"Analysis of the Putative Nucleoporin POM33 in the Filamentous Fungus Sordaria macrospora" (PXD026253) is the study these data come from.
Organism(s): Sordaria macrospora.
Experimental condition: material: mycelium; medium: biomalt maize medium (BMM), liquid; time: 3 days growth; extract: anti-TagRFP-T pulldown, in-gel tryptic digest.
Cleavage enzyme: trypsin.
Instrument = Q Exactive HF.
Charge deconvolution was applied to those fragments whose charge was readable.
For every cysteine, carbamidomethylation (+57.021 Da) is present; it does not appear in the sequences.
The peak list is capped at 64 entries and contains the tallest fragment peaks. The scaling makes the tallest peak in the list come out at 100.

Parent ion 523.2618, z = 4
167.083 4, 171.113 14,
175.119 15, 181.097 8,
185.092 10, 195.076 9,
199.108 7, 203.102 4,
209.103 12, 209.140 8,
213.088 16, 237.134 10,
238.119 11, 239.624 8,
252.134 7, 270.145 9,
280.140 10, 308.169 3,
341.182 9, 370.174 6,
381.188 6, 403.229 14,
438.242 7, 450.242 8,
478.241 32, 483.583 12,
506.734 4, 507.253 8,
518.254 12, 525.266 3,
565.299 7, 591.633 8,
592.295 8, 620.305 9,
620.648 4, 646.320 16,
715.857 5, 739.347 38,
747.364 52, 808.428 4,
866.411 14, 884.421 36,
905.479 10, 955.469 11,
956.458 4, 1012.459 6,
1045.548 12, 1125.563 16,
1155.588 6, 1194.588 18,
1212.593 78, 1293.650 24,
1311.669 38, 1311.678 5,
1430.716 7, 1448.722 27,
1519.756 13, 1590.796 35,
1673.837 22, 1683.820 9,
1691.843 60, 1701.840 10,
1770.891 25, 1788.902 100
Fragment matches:
171.11,int(GL)
175.12,y1
181.10,int(PT-H2O)
199.11,int(PT)
203.10,a2
209.10,int(AH)
209.14,int(HV-CO)
213.09,b2-H2O
237.13,int(HV)
252.13,int(TAP-H2O)
270.15,int(TAP)
280.14,int(AAH)
308.17,int(AHV)
341.18,int(APTA)
381.19,b8-H2O²⁺
403.23,y3
478.24,int(PTAAH)
483.58,y13³⁺
507.25,y14³⁺
518.25,y4
620.65,y18³⁺
646.32,y5
715.86,y13-H2O²⁺
747.36,y6
866.41,y7-H2O
884.42,y7
955.47,y8
1125.56,y10
1194.59,y11-H2O
1212.59,y11
1293.65,y12-H2O
1311.67,y12
1430.72,y13-H2O
1448.72,y13
1519.76,y14
1590.80,y15
1673.84,y16-H2O
1691.84,y16
1770.89,y17-H2O
1788.90,y17
Interpretation: ETAPTAAHVSGLAHTQDVER (0.99)
Modified residues: none
Elemental formula: C87H140N28O32
Calculated mass: 2089.0188 Da
Error: -0.4 ppm
Backbone bonds with an ion: 16 of 19
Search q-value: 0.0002
From protein: Major facilitator superfamily (MFS) profile domain-containing protein (SMACR_06024, A0A8S8ZBG8)
Residues the ladder does not order: E1-T2, G11-L12, V18-E19